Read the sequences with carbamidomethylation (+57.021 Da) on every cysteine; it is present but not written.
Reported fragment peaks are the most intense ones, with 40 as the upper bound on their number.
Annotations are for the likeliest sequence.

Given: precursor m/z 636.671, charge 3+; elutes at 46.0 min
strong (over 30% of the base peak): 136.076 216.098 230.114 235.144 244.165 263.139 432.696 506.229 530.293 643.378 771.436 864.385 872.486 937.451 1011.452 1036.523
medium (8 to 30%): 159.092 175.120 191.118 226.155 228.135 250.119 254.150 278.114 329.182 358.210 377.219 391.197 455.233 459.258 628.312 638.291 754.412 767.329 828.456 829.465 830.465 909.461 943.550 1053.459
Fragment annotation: 244.17: y2 | 358.21: y3 | 459.26: y4 | 530.29: y5 | 643.38: y6 | 771.44: y7 | 872.49: y8 | 937.45: b9 | 1036.52: b10 | 226.16: y2-H2O | 754.41: y7-NH3 | 377.22: y7-H2O++ | 254.15: b3-H2O | 909.46: a9 | 329.18: VTQ internal | 159.09: imm(W)
ID: GTLLGHN[Deamidated]GWVTQIATNPK
Match confidence: 80%
Also possible: none in contention
Neutral mass: 1906.991 Da

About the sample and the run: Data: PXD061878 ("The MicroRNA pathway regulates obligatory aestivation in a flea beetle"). The sample was prepared from Psylliodes chrysocephalus. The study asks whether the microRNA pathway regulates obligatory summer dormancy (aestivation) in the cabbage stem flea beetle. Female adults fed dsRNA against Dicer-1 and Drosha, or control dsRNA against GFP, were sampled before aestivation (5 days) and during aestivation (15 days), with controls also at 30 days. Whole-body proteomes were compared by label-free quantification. Recorded for this sample: material: whole body, adult females (pool of 4). Protein cleavage by trypsin. Instrument used: Q Exactive. Fragmentation used: HCD.